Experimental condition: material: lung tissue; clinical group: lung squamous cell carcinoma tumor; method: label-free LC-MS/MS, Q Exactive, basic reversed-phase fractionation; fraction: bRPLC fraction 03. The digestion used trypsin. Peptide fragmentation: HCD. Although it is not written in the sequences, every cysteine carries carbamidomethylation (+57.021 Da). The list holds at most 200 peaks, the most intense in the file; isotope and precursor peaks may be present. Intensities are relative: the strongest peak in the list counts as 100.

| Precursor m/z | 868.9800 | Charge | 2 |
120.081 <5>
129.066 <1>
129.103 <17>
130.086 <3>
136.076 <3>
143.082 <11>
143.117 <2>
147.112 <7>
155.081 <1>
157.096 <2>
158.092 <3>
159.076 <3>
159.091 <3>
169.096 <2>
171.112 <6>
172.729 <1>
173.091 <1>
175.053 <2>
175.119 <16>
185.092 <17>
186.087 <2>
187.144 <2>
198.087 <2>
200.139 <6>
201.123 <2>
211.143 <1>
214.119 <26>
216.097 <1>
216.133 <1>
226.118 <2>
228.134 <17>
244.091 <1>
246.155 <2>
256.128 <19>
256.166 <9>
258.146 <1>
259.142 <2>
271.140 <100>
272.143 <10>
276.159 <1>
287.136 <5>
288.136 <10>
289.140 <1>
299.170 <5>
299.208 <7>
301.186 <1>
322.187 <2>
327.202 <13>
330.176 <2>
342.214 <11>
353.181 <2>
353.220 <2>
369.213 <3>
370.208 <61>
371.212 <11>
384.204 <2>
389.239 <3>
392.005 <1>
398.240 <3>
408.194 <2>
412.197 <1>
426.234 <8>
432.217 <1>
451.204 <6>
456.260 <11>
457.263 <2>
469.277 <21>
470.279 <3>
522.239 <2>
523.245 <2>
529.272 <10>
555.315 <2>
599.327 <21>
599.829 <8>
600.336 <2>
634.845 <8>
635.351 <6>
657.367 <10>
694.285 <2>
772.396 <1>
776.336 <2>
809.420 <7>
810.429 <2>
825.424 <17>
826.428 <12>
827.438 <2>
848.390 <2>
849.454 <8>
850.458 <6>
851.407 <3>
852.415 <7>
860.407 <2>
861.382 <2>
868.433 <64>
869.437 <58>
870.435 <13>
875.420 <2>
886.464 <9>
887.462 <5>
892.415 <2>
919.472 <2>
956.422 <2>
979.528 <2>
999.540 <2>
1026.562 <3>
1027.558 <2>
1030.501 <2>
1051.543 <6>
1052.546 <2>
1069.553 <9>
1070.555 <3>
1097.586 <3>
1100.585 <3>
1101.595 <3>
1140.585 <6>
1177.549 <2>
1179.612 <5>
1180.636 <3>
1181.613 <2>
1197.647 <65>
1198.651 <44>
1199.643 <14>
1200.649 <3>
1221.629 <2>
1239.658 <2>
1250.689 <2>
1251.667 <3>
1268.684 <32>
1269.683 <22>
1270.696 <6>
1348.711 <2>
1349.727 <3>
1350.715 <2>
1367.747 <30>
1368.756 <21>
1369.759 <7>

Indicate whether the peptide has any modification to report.
Reportable modification: yes; carbamylation on the N-terminus.

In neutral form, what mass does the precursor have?
1735.945 Da, i.e. (m/z − 1.00728) × 2.

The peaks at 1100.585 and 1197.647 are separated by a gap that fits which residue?
Observed 97.062, residue mass 97.053, matched to proline (P).

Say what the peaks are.
147.112 y1 +K
389.239 y3 +LE
886.464 y7
999.540 y8 +L
1100.585 y9 +T
1197.647 y10 +P
599.327 y10^2
1268.684 y11 +A
634.845 y11^2
1367.747 y12 +V
143.082 b1 +[+43.0058]-V
214.119 b2 +A
271.140 b3 +G
370.208 b4 +V
469.277 b5 +V
1348.711 b13
129.103 y1-H2O
130.086 y1-NH3
258.146 y2-H2O
1251.667 y11-NH3
342.214 a4
129.066 AG internal
143.117 VA-CO internal
157.096 GV internal
169.096 AP internal
171.112 VA internal
211.143 LP internal
228.134 AGV internal
256.166 GVV internal
327.202 AGVV internal
369.213 VAPT internal
272.143 b3 iso1
371.212 b4 iso1
470.279 b5 iso1
599.829 y10^2 iso1
600.336 y10^2 iso2
635.351 y11^2 iso1
887.462 y7 iso1
1101.595 y9 iso1
1198.651 y10 iso1
1199.643 y10 iso2
1200.649 y10 iso3
1269.683 y11 iso1
1270.696 y11 iso2
1368.756 y12 iso1
1369.759 y12 iso2

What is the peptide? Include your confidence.
1. [+43.0058]-VAGVVAPTLPREDLEK - 0.99

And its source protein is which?
ATP-dependent DNA helicase Q1 (RECQL, P46063), residues 529 to 544.